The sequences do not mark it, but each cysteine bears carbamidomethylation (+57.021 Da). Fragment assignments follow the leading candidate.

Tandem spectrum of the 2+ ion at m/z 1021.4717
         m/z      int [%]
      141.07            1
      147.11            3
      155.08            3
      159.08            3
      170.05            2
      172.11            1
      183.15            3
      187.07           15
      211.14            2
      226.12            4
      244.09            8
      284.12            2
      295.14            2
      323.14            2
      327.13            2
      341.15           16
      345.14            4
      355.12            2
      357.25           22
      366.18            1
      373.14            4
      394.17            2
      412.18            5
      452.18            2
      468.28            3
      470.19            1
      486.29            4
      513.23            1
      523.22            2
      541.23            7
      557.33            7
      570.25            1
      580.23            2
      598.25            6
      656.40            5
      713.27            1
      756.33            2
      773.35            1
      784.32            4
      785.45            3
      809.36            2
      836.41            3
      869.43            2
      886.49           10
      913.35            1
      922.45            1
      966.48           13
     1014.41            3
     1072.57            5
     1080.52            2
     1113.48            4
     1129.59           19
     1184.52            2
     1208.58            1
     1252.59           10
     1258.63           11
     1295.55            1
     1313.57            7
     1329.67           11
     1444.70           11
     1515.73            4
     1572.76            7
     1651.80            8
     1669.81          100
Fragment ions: 147.11 (y1 +K), 357.25 (y3 +PI), 486.29 (y4 +E), 557.33 (y5 +A), 656.40 (y6 +V), 886.49 (y8 +TE), 1072.57 (y9 +W), 1129.59 (y10 +G), 1258.63 (y11 +E), 1329.67 (y12 +A), 1444.70 (y13 +D), 1515.73 (y14 +A), 1572.76 (y15 +G), 1669.81 (y16 +P), 187.07 (b2 +GE), 244.09 (b3 +G), 373.14 (b4 +E), 470.19 (b5 +P), 598.25 (b7 +GA), 713.27 (b8 +D), 913.35 (b10 +AE), 468.28 (y4-18), 1651.80 (y16-18), 355.12 (b4-18), 452.18 (b5-18), 580.23 (b7-18), 159.08 (a2), 345.14 (a4), 570.25 (a7), 155.08 (int. PG), 183.15 (int. PI-28), 211.14 (int. PI), 226.12 (int. PGA), 284.12 (int. GEP), 341.15 (int. GEPG), 412.18 (int. PGADA), 541.23 (int. PGADAE)
Likeliest peptide: GEGEPGADAEGWTEVAEPIK
Chance of being right: 0.99
Intensity explained: 80% | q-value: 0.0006 | Protein: allantoicase (SMACR_02497, A0A8S8ZGK0) | Position in protein: 293-312 | Measured neutral mass: 2040.929 Da

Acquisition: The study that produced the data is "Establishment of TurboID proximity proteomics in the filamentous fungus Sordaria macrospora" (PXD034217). Species: Sordaria macrospora. Recorded for this sample: material: mycelium; medium: Sordaria Westergaard's medium with 50 nM biotin and 40 mg/L arginine; time: 4 days growth; treatment: biotin boost 10 µM, 30 min; extract: biotin affinity purification (Strep-Tactin). Enzyme: trypsin. Instrument | Q Exactive HF. Fragment peaks have been charge-reduced to 1+ wherever their charge could be determined.